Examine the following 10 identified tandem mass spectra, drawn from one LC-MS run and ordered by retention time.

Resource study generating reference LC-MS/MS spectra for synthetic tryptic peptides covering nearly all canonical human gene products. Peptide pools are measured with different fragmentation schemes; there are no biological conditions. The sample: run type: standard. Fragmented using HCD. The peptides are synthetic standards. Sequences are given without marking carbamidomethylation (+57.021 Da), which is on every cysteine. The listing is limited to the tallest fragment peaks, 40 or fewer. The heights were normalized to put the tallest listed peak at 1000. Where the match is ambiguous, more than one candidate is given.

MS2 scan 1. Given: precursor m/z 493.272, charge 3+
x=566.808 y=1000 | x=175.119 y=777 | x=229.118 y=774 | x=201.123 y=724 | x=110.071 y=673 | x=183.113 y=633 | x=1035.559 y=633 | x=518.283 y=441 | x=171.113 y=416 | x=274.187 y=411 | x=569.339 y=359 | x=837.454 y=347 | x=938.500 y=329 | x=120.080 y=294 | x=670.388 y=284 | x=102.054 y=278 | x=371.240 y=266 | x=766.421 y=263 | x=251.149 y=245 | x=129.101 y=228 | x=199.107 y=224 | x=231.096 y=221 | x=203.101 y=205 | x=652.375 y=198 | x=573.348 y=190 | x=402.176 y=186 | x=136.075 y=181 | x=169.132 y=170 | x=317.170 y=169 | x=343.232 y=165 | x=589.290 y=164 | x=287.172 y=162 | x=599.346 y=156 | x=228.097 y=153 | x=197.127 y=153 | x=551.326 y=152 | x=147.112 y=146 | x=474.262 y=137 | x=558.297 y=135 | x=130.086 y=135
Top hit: IDVPPTANTPTPVR (highly likely)
Explained intensity: 62%
Peak annotations: 566.808 is y11-18^2 | 175.119 is y1 | 229.118 is b2 | 201.123 is a2 | 1035.559 is y10-18 | 518.283 is y10-18^2 | 171.113 is internal PT-28 | 274.187 is y2 | 569.339 is y5 | 837.454 is y8-18 | 938.500 is y9-18 | 670.388 is y6 | 371.240 is y3 | 766.421 is y7-18 | 199.107 is internal PT | 652.375 is y6-18 | 169.132 is internal VP-28 | 197.127 is internal VP | 551.326 is y5-18

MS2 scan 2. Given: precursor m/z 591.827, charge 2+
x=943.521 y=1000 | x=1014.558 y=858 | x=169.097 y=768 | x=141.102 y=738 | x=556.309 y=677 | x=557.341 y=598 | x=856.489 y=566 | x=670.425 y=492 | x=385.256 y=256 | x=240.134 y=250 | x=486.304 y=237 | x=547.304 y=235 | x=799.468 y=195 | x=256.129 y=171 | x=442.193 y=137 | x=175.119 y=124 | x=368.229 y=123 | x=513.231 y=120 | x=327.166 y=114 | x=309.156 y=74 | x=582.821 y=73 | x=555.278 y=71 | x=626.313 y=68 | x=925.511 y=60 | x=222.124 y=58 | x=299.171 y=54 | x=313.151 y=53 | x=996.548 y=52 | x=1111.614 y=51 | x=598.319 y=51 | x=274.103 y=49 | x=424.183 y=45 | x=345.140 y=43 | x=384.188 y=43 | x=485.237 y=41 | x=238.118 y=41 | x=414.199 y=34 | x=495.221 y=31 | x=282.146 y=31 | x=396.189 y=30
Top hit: APASGEIATPLR (almost certain)
Explained intensity: 98%
Peak annotations: 943.521 is y9 | 1014.558 is y10 | 169.097 is b2 | 141.102 is a2 | 556.309 is y11^2 | 557.341 is y5 | 856.489 is y8 | 670.425 is y6 | 385.256 is y3 | 240.134 is b3 | 486.304 is y4 | 547.304 is y11-18^2 | 799.468 is y7 | 256.129 is internal PAS | 442.193 is internal PASGE | 175.119 is y1 | 368.229 is y3-17 | 513.231 is b6 | 327.166 is b4 | 309.156 is b4-18 | 582.821 is precursor-18^2 | 555.278 is internal PASGEI | 626.313 is b7 | 925.511 is y9-18 | 222.124 is b3-18 | 299.171 is a4 | 313.151 is internal PASG | 996.548 is y10-18 | 1111.614 is y11 | 598.319 is a7 | 274.103 is internal SGE | 345.140 is internal ASGE | 384.188 is b5 | 485.237 is a6 | 238.118 is internal PAS-18 | 495.221 is b6-18

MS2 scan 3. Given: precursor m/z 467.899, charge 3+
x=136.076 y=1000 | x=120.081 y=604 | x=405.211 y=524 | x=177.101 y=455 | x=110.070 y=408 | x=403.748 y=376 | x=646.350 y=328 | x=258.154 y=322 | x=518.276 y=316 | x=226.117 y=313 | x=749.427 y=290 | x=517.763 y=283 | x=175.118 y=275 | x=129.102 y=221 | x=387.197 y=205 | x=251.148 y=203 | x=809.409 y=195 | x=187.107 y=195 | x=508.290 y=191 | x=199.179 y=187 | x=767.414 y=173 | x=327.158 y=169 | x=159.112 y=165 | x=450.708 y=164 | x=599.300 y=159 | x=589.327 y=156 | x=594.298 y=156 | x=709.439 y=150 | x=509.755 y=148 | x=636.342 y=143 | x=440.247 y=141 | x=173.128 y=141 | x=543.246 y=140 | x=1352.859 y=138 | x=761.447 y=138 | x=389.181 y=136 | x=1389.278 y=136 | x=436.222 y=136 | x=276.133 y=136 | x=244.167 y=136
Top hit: GFYPQYGALETR (almost certain)
Explained intensity: 50%
Peak annotations: 136.076 is imm Y | 120.081 is imm F | 405.211 is y3 | 177.101 is a2 | 646.350 is y6 | 258.154 is y2-18 | 226.117 is internal PQ | 517.763 is y9^2 | 175.118 is y1 | 387.197 is y3-18 | 809.409 is y7 | 599.300 is y10^2 | 589.327 is y5 | 389.181 is internal YPQ

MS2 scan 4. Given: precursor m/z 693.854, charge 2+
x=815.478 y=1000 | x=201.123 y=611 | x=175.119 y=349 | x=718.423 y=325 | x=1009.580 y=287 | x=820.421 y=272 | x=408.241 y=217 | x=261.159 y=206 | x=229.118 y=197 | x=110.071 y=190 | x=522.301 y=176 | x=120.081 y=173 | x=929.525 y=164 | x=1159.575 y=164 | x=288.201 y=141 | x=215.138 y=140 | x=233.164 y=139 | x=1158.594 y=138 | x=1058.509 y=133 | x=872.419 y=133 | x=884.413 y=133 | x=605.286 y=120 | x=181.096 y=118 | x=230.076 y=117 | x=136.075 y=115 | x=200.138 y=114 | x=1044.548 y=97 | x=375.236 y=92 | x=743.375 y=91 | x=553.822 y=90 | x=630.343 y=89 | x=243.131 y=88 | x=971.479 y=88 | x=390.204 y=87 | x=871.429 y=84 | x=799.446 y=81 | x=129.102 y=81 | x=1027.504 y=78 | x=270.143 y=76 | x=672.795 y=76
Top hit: DINDNPPVFSLR (almost certain)
Explained intensity: 54%
Peak annotations: 815.478 is y7 | 201.123 is a2 | 175.119 is y1 | 718.423 is y6 | 408.241 is y7^2 | 229.118 is b2 | 522.301 is y4 | 120.081 is imm F | 929.525 is y8 | 288.201 is y2 | 1158.594 is y10 | 230.076 is internal ND | 1044.548 is y9 | 375.236 is y3

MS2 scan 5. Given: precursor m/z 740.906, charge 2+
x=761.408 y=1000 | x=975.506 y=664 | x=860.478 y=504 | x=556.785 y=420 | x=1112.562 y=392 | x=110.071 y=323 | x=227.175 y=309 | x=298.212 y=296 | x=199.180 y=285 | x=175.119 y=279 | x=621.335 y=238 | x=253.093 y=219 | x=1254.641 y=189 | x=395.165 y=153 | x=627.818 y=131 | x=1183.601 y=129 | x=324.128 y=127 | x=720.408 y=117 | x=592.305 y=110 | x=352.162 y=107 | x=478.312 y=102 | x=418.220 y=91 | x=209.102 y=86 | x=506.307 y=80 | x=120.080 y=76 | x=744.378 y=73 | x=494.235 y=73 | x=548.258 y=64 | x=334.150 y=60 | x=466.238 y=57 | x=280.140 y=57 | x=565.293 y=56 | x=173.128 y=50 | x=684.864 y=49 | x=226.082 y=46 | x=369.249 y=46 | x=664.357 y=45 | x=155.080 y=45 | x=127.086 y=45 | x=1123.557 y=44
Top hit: LLAAHDVPVFGWR (almost certain)
Explained intensity: 94%
Peak annotations: 761.408 is y6 | 975.506 is y8 | 860.478 is y7 | 556.785 is y9^2 | 1112.562 is y9 | 110.071 is imm H | 227.175 is b2 | 298.212 is b3 | 199.180 is a2 | 175.119 is y1 | 621.335 is b6 | 253.093 is internal HD | 1254.641 is y11 | 395.165 is internal AAHD | 627.818 is y11^2 | 1183.601 is y10 | 324.128 is internal AHD | 720.408 is b7 | 592.305 is y10^2 | 352.162 is internal HDV | 478.312 is a5 | 418.220 is y3 | 209.102 is internal AH | 506.307 is b5 | 120.080 is imm F | 744.378 is y6-17 | 548.258 is y4-17 | 280.140 is internal AAH | 565.293 is y4 | 369.249 is b4 | 664.357 is y5

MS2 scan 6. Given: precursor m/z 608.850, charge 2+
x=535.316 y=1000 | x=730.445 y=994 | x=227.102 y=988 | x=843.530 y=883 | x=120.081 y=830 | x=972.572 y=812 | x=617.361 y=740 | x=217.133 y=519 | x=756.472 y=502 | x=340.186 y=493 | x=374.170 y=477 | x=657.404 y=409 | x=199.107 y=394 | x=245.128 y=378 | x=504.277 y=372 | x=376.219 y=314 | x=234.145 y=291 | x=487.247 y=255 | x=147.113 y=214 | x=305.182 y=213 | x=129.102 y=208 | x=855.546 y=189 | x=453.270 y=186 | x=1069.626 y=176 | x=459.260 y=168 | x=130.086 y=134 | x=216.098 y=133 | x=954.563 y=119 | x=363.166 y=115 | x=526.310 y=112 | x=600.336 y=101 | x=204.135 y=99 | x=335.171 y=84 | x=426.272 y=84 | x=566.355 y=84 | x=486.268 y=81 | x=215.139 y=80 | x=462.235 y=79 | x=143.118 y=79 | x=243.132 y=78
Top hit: FPEILLQAASK (almost certain)
Explained intensity: 84%
Peak annotations: 535.316 is y10^2 | 730.445 is y7 | 227.102 is internal PE | 843.530 is y8 | 120.081 is imm F | 972.572 is y9 | 617.361 is y6 | 217.133 is a2 | 340.186 is internal PEI | 374.170 is b3 | 199.107 is internal PE-28 | 245.128 is b2 | 504.277 is y5 | 376.219 is y4 | 234.145 is y2 | 147.113 is y1 | 305.182 is y3 | 129.102 is y1-18 | 453.270 is internal PEIL | 1069.626 is y10 | 130.086 is y1-17 | 954.563 is y9-18 | 526.310 is y10-18^2 | 600.336 is b5 | 426.272 is internal LLQA | 566.355 is internal PEILL | 486.268 is y5-18 | 215.139 is internal EI-28 | 243.132 is internal EI

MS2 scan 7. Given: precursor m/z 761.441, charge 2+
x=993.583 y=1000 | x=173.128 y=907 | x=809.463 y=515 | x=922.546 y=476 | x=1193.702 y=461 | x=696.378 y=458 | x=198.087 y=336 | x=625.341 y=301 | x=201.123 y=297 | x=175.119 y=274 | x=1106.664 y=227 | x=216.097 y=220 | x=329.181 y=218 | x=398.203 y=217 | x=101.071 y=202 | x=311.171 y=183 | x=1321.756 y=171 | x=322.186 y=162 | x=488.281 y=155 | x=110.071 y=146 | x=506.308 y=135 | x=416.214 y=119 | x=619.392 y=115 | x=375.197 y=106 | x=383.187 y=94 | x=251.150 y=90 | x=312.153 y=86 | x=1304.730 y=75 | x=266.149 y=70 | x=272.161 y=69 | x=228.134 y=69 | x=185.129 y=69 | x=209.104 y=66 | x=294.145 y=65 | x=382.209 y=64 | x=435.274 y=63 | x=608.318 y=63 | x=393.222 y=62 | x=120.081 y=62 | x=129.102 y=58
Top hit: TVQSIALLAHLAER (almost certain)
Explained intensity: 91%
Peak annotations: 993.583 is y9 | 173.128 is a2 | 809.463 is y7 | 922.546 is y8 | 1193.702 is y11 | 696.378 is y6 | 198.087 is internal QS-18 | 625.341 is y5 | 201.123 is b2 | 175.119 is y1 | 1106.664 is y10 | 216.097 is internal QS | 329.181 is b3 | 398.203 is b4-18 | 101.071 is imm Q | 311.171 is b3-18 | 1321.756 is y12 | 322.186 is internal LAH | 488.281 is y4 | 110.071 is imm H | 416.214 is b4 | 375.197 is y3 | 251.150 is internal HL | 312.153 is b3-17 | 1304.730 is y12-17 | 272.161 is internal SIA | 228.134 is internal VQ | 185.129 is internal IA | 209.104 is internal AH | 608.318 is y5-17 | 393.222 is internal AHLA

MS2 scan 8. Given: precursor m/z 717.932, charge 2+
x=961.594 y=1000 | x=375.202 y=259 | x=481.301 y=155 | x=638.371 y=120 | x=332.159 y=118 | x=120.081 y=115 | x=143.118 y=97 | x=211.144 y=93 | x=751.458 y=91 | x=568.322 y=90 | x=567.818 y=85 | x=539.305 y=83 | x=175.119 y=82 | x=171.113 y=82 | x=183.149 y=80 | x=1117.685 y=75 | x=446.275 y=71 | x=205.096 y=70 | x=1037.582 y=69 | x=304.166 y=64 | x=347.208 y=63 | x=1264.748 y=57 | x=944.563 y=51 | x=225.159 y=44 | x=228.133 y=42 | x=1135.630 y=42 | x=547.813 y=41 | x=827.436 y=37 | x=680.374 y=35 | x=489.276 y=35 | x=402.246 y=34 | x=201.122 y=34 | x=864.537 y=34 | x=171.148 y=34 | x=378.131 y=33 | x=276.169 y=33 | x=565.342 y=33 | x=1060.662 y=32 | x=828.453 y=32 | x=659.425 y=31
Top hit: AVFGVPLIVHVQR (almost certain)
Explained intensity: 76%
Peak annotations: 961.594 is y8 | 375.202 is b4 | 481.301 is y8^2 | 638.371 is y5 | 120.081 is imm F | 143.118 is a2 | 211.144 is internal PL | 751.458 is y6 | 539.305 is y4 | 175.119 is y1 | 171.113 is b2 | 183.149 is internal PL-28 | 1117.685 is y10 | 205.096 is internal FG | 304.166 is internal VFG | 347.208 is a4 | 1264.748 is y11 | 944.563 is y8-17 | 228.133 is internal VQ | 402.246 is y3 | 864.537 is y7 | 1060.662 is y9 | 659.425 is internal PLIVHV

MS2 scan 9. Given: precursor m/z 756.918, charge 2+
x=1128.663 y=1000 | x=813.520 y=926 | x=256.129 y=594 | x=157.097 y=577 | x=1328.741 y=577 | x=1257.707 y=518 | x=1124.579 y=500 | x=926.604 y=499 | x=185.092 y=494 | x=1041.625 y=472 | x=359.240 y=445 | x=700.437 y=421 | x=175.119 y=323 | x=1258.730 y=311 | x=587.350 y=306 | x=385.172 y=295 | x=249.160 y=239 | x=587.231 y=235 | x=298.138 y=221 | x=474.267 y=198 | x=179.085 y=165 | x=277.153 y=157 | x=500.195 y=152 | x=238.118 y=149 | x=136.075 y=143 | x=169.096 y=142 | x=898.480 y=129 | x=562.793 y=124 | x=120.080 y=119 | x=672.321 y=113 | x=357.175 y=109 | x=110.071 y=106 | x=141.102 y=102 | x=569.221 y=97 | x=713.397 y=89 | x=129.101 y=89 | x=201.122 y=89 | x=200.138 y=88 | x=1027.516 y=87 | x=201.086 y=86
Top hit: SPAESDILLLDIAR (almost certain)
Explained intensity: 79%
Peak annotations: 1128.663 is y10 | 813.520 is y7 | 256.129 is b3 | 157.097 is a2 | 1328.741 is y12 | 1257.707 is y11 | 926.604 is y8 | 185.092 is b2 | 1041.625 is y9 | 359.240 is y3 | 700.437 is y6 | 175.119 is y1 | 587.350 is y5 | 385.172 is b4 | 587.231 is b6 | 298.138 is internal PAE | 474.267 is y4 | 500.195 is internal PAESD | 238.118 is b3-18 | 169.096 is internal PA | 357.175 is a4 | 141.102 is internal PA-28 | 569.221 is b6-18 | 713.397 is y13^2 | 201.086 is internal AE

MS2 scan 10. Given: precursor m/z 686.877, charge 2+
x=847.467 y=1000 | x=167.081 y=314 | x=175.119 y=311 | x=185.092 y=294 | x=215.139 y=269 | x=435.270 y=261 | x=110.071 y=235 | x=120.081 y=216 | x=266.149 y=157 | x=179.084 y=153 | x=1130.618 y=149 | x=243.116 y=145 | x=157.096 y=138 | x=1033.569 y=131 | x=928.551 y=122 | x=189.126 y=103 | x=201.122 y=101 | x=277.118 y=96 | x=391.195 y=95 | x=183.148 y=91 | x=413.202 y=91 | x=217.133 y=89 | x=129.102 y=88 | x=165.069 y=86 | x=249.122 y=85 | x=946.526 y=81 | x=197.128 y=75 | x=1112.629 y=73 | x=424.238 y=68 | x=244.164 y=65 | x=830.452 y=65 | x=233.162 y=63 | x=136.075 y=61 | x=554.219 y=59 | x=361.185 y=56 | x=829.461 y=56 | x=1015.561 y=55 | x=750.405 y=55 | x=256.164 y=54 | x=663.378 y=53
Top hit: ELPSVPSLDLFR (almost certain)
Explained intensity: 67%
Peak annotations: 847.467 is y7 | 167.081 is internal PS-18 | 175.119 is y1 | 185.092 is internal PS | 215.139 is a2 | 435.270 is y3 | 120.081 is imm F | 1130.618 is y10 | 157.096 is internal PS-28 | 1033.569 is y9 | 201.122 is internal SL | 413.202 is internal PSLD | 946.526 is y8 | 197.128 is internal VP | 1112.629 is y10-18 | 424.238 is y7^2 | 830.452 is y7-17 | 829.461 is y7-18 | 1015.561 is y9-18 | 750.405 is y6 | 663.378 is y5